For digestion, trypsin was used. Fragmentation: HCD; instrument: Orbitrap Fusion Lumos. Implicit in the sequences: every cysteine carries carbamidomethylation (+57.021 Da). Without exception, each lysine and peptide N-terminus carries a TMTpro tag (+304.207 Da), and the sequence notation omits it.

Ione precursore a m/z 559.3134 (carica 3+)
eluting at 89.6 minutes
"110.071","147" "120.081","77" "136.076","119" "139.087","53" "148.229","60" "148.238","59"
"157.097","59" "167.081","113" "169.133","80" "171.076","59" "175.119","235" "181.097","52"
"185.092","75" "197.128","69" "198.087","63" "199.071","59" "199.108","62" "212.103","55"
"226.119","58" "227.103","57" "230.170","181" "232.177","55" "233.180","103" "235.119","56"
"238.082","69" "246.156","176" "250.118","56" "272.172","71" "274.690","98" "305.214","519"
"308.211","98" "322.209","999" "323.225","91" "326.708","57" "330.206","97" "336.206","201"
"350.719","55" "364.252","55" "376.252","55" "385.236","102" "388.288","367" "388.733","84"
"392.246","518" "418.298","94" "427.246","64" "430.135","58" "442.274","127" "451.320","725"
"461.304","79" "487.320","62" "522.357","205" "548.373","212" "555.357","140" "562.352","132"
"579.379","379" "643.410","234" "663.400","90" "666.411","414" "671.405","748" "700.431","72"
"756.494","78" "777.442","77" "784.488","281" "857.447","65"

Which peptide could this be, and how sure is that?
- SPS(+79.97)LLQSGAK (prob. 98%)

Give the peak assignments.
671.405 is b4-H3PO4 | 451.320 is y1 | 305.214 is tag ion | 392.246 is b1 | 666.411 is y4 | 579.379 is y3 | 784.488 is b5-H3PO4 | 522.357 is y2 | 562.352 is y3-NH3 | 388.733 is y5-H2O++ | 461.304 is a2 | 777.442 is y5-NH3 | 364.252 is a1

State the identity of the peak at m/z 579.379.
m/z: 579.379 | Ion: y3 | Description: the last 3 residues (GAK), charge 1+

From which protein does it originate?
Myb-binding protein 1A (MYBBP1A, Q9BQG0), residues 1308 to 1317.

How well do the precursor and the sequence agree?
Against the calculated m/z of 559.3140, the error is -1.1 ppm.

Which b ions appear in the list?
b1.